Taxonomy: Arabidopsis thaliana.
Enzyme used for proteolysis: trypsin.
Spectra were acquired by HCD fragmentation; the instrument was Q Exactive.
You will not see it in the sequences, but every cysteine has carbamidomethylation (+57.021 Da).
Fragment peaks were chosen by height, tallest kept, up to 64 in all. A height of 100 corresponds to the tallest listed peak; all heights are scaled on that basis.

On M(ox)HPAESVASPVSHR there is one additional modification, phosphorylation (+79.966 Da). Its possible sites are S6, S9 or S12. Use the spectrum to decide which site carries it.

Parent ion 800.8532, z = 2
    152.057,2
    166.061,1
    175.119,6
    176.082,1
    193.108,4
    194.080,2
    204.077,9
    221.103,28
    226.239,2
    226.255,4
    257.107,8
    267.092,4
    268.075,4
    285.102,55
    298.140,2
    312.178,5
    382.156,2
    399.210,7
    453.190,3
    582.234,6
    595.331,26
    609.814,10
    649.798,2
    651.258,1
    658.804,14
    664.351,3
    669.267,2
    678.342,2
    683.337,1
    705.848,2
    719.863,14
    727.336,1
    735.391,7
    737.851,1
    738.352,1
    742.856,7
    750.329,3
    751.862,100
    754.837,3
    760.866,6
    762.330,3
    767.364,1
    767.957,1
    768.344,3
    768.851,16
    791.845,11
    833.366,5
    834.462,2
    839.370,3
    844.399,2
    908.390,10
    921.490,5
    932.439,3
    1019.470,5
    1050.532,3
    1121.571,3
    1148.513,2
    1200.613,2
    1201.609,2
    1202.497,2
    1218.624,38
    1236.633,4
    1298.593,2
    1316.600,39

Site = S9; peptide = M(ox)HPAESVAS(ph)PVSHR. The site that agrees with y6 at 762.330, y7 at 833.366 and b8 at 839.370 is S9 and not S6. S9 accounts for y3 at 399.210 and y5 at 595.331, which S12 cannot do.

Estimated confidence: confident
Peak assignments:
175.119: y1
221.103: b2-CH4SO
257.107: a2
267.092: b2-H2O
285.102: b2
298.140: internal PAE
312.178: y2
382.156: b3
399.210: y3
453.190: b4
582.234: b5
595.331: y5
609.814: y12-H3PO4^2
649.798: y12-H2O^2
651.258: b6-H2O
658.804: y12^2
664.351: y6-H3PO4
669.267: b6
678.342: y13-H3PO4^2
727.336: y13^2
735.391: y7-H3PO4
750.329: b7-H2O
751.862: precursor-H3PO4^2
762.330: y6
768.851: precursor-CH4SO^2
791.845: precursor-H2O^2
833.366: y7
834.462: y8-H3PO4
839.370: b8
908.390: b9-H3PO4
921.490: y9-H3PO4
932.439: y8
1019.470: y9
1050.532: y10-H3PO4
1121.571: y11-H3PO4
1148.513: y10
1202.497: b11
1218.624: y12-H3PO4
1298.593: y12-H2O
1316.600: y12